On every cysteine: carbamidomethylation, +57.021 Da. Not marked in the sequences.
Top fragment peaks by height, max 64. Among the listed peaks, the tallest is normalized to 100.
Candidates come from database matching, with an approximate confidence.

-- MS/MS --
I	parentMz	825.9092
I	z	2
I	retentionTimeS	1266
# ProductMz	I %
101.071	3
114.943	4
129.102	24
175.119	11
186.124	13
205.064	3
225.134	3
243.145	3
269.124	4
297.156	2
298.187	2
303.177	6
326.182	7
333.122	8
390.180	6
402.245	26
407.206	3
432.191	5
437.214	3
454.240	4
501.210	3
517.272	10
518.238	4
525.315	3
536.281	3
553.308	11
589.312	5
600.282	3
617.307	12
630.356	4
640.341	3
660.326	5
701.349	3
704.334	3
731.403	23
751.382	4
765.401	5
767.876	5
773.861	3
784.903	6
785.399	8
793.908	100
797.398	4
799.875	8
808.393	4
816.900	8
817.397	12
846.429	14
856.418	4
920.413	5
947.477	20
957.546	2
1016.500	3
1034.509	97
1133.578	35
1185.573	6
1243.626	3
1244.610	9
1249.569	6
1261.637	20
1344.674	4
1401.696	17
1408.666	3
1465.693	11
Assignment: GKGM[Oxidation]QVSTDTLDVQR - near certain
Modifications: oxidation on M4 | Molecular formula: C66H115N21O26S | Explained intensity: 85% | Bonds covered: 14 of 14 | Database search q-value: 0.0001 | Organism: Homo sapiens | Neutral mass: 1649.804 Da
Peak identities:
| m/z | ion |
|---|---|
| 793.908 | prec-CH4SO^2 |
| 1034.509 | y9 |
| 1133.578 | y10 |
| 402.245 | y3 |
| 731.403 | y6 |
| 947.477 | y8 |
| 1261.637 | y11 |
| 1401.696 | y13-CH4SO |
| 846.429 | y7 |
| 186.124 | b2 |
| 617.307 | b6 |
| 817.397 | prec-NH3^2 |
| 553.308 | b6-CH4SO |
| 1465.693 | y13 |
| 175.119 | y1 |
| 517.272 | y4 |
| 1244.610 | y11-NH3 |
| 816.900 | prec-H2O^2 |
| 333.122 | internal-GM[Oxidation]Q |
| 326.182 | b4-CH4SO |
| 1249.569 | b12 |
| 303.177 | y2 |
| 390.180 | b4 |
| 1185.573 | b12-CH4SO |
| 432.191 | internal-GM[Oxidation]QV |
| 765.401 | y14-CH4SO^2 |
| 920.413 | b9 |
| 589.312 | a6 |
| 1344.674 | y12-CH4SO |
| 630.356 | y5 |
| 797.398 | y14^2 |
| 518.238 | b5 |
| 856.418 | b9-CH4SO |
| 454.240 | b5-CH4SO |
| 1016.500 | y9-H2O |
| 205.064 | internal-GM[Oxidation] |
| 101.071 | immonium Q |
| 225.134 | b3-H2O |
| 1408.666 | y12 |
| 704.334 | b7 |
| 640.341 | b7-CH4SO |
| 1243.626 | y11-H2O |
| 501.210 | b5-NH3 |
| 600.282 | b6-NH3 |
| 243.145 | b3 |

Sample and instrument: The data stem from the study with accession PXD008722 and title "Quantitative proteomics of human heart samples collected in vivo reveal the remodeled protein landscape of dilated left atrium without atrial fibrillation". The sample derives from Homo sapiens. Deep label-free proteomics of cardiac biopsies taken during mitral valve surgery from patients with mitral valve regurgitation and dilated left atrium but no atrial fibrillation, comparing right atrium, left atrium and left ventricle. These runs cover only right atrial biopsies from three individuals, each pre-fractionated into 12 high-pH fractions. Conditions of this sample: material: right atrium biopsy; clinical group: mitral valve regurgitation; fraction: 2. The enzyme used for digestion was trypsin. Acquired on Q Exactive with HCD.